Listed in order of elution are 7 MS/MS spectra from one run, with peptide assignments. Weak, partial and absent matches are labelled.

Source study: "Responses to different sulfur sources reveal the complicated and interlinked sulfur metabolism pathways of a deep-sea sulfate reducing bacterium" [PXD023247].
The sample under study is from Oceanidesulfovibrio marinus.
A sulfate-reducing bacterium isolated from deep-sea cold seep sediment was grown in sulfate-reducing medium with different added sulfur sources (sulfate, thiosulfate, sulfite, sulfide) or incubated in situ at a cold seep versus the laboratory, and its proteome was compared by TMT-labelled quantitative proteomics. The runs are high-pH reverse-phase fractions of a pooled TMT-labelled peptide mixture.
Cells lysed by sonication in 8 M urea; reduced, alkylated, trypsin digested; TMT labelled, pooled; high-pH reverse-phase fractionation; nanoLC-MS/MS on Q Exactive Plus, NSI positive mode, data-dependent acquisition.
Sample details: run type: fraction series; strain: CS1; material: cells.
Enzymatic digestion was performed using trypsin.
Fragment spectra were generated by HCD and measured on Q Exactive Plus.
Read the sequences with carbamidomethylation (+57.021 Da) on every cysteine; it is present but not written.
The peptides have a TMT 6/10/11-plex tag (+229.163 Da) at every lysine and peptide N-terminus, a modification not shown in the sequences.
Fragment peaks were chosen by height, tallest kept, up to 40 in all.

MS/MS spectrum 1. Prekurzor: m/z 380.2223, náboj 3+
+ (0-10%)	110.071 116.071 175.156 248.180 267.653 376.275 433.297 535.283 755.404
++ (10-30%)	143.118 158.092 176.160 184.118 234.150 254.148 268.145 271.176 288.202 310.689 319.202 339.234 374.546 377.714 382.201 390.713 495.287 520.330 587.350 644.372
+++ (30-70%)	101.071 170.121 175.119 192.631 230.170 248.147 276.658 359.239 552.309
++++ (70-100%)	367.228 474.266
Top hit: HQGIDAIR (99%)
Error: -0.6 ppm
Cleavages seen: 7 of 7
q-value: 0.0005
Identified fragments:
  474.266 y(4)
  367.228 b(1)
  359.239 y(3)
  175.119 y(1)
  276.658 b(3)(2+)
  248.147 b(2)(2+)
  230.170 intact tag
  552.309 b(3)
  101.071 imm(Q)
  644.372 y(6)
  184.118 b(1)(2+)
  374.546 prec-NH3(3+)
  339.234 a(1)
  587.350 y(5)
  288.202 y(2)
  268.145 b(3)-NH3(2+)
  158.092 y(1)-NH3
  271.176 y(2)-NH3
  390.713 b(5)(2+)
  377.714 y(7)-H2O(2+)
  495.287 b(2)
  382.201 b(5)-NH3(2+)
  110.071 imm(H)
  755.404 y(7)-NH3
  267.653 b(3)-H2O(2+)
  535.283 b(3)-NH3

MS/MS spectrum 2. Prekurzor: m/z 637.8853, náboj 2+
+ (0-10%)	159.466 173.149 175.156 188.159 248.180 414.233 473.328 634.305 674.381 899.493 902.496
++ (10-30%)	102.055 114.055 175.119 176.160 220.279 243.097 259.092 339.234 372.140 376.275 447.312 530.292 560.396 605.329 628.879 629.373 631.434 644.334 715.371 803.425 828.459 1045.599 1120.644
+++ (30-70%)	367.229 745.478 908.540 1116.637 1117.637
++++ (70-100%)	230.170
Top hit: HYNALAK (99%)
Error: +0.9 ppm
Cleavages seen: 6 of 6
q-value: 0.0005
Source protein: Lactate utilization protein (DQK91_10510, A0A6P1ZIQ6)
Protein's organism: Oceanidesulfovibrio marinus
Identified fragments:
  230.170 intact tag
  367.229 b(1)
  908.540 y(6)
  745.478 y(5)
  376.275 y(1)
  447.312 y(2)
  629.373 prec-NH3(2+)
  530.292 b(2)
  560.396 y(3)
  339.234 a(1)
  631.434 y(4)
  715.371 b(4)
  644.334 b(3)
  628.879 prec-H2O(2+)
  828.459 b(5)
  899.493 b(6)

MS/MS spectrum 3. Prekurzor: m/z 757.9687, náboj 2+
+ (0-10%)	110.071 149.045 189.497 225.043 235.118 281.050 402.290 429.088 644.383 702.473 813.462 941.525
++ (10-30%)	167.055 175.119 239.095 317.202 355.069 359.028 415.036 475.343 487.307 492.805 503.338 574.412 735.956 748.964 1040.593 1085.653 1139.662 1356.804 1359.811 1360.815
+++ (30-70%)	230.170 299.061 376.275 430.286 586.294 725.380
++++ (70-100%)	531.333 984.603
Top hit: SLTPGQQVVK (99%)
Error: -0.3 ppm
Cleavages seen: 7 of 9
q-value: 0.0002
Source protein: Signal recognition particle protein (ffh, A0A6P1ZKA0)
Protein's organism: Oceanidesulfovibrio marinus
Identified fragments:
  531.333 b(3)
  984.603 y(7)
  376.275 y(1)
  230.170 intact tag
  430.286 b(2)
  748.964 prec-H2O(2+)
  317.202 b(1)
  475.343 y(2)
  1085.653 y(8)
  574.412 y(3)
  492.805 y(7)(2+)
  1139.662 b(9)
  1040.593 b(8)
  503.338 a(3)
  941.525 b(7)
  702.473 y(4)
  402.290 a(2)
  813.462 b(6)

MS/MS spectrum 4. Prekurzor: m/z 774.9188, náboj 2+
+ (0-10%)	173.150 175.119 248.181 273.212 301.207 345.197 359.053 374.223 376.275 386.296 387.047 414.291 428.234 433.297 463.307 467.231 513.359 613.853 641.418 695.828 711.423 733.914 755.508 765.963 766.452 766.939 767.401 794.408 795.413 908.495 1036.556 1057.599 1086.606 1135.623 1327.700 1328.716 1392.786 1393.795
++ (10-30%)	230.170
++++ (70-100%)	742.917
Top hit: M[Oxidation]DEIQAAVLSAR (60%)
Identified fragments:
  742.917 prec-CH4SO(2+)
  230.170 intact tag
  175.119 y(1)
  428.234 b(2)-CH4SO
  1057.599 y(10)

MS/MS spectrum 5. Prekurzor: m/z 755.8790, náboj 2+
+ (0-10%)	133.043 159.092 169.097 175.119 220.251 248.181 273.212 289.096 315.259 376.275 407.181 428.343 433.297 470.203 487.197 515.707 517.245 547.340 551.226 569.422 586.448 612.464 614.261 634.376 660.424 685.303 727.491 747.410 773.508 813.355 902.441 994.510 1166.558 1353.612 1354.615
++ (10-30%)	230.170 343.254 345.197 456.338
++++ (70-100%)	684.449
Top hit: DGDVTGQWFTR (90%)
Error: +1.3 ppm
Cleavages seen: 4 of 10
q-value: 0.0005
Source protein: Histone deacetylase (DQK91_07335, A0A6P1ZJ03)
Protein's organism: Oceanidesulfovibrio marinus
Identified fragments:
  230.170 intact tag
  345.197 b(1)
  1166.558 y(10)
  175.119 y(1)
  159.092 imm(W)
  994.510 y(8)
  517.245 b(3)
  902.441 b(7)

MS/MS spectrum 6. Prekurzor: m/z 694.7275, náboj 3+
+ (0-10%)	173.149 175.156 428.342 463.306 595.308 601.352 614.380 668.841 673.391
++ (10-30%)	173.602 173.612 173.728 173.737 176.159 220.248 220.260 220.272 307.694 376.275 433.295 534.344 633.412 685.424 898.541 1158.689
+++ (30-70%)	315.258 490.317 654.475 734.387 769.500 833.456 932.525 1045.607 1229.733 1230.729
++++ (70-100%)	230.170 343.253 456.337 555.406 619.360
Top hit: RLDPETTM[Oxidation]FLVASK (90%)
Error: +0.5 ppm
Cleavages seen: 7 of 13
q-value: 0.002
Source protein: Glucose-6-phosphate isomerase (pgi, A0ABX6NKC6)
Protein's organism: Oceanidesulfovibrio marinus
Identified fragments:
  230.170 intact tag
  534.344 y(3)
  633.412 y(4)
  376.275 y(1)
  307.694 b(3)(2+)
  595.308 b(8)(2+)
  668.841 b(9)(2+)
  463.306 y(2)
  673.391 prec-CH4SO(3+)
  614.380 b(3)
Apparently also in the isolation window: LLVVDEGGK (2+), giving y(2) 433.295, b(2) 456.337, y(3) 490.317, b(3) 555.406, y(4) 619.360, b(4) 654.475, y(5) 734.387, b(5) 769.500, y(6) 833.456, b(6) 898.541, y(7) 932.525, y(8) 1045.607

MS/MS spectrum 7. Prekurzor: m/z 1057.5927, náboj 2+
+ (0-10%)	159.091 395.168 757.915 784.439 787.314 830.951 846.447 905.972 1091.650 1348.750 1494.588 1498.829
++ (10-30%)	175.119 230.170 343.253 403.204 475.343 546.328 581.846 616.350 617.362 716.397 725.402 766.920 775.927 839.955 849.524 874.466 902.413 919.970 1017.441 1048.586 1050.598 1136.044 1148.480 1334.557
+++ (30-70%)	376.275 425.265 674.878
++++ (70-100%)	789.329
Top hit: LSADTFSLGGSSSSIVK (90%)
Error: +1.7 ppm
Cleavages seen: 6 of 16
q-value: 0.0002
Source protein: Aspartate carbamoyltransferase (pyrB, A0ABX6NJ78)
Protein's organism: Oceanidesulfovibrio marinus
Identified fragments:
  376.275 y(1)
  616.350 b(4)
  230.170 intact tag
  849.524 y(6)
  343.253 b(1)
  1050.598 y(9)
  475.343 y(2)
  1048.586 prec-H2O(2+)
  846.447 b(6)-H2O
  1498.829 y(13)
Apparently also in the isolation window: KFDIEAADTTQCWMDIPCEGGNR (3+), giving y(1) 175.119, y(4) 403.204, y(7) 789.329, y(8) 902.413, y(9) 1017.441, b(5) 1091.650, y(10) 1148.480, y(11) 1334.557, b(8) 1348.750, y(12) 1494.588